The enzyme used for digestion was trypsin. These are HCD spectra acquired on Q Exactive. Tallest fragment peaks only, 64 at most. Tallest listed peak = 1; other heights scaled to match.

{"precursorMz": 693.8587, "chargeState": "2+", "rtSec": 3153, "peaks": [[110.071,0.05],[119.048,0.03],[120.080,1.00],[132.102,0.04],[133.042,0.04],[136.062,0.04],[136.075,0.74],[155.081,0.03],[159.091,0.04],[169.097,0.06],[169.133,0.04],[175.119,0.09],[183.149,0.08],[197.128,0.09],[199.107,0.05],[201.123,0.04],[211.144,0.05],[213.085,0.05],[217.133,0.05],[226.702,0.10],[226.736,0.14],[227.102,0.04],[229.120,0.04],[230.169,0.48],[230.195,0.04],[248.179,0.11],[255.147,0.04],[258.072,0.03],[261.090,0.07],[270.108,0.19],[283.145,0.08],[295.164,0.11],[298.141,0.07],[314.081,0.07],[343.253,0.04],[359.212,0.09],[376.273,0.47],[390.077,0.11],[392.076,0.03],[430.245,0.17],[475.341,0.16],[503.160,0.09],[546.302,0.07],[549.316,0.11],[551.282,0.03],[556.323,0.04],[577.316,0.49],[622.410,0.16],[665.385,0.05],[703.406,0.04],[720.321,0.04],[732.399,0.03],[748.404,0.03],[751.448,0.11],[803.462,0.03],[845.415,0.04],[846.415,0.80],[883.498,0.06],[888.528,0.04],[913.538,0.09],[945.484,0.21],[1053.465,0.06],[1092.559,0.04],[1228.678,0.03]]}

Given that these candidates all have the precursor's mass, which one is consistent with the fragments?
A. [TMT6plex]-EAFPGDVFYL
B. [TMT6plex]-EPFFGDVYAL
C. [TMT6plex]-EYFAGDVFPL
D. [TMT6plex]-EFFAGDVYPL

A, [TMT6plex]-EAFPGDVFYL. Series b and y, matched ions: 8 for A, 2 for B, 2 for C and 2 for D.

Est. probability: 99%
Marked peaks: 132.102 = y1; 295.164 = y2; 359.212 = b1; 430.245 = b2; 577.316 = b3; 846.415 = b6; 945.484 = b7; 1092.559 = b8; 549.316 = a3; 155.081 = internal PG; 270.108 = internal PGD; 120.080 = imm F; 136.075 = imm Y; 230.169 = whole tag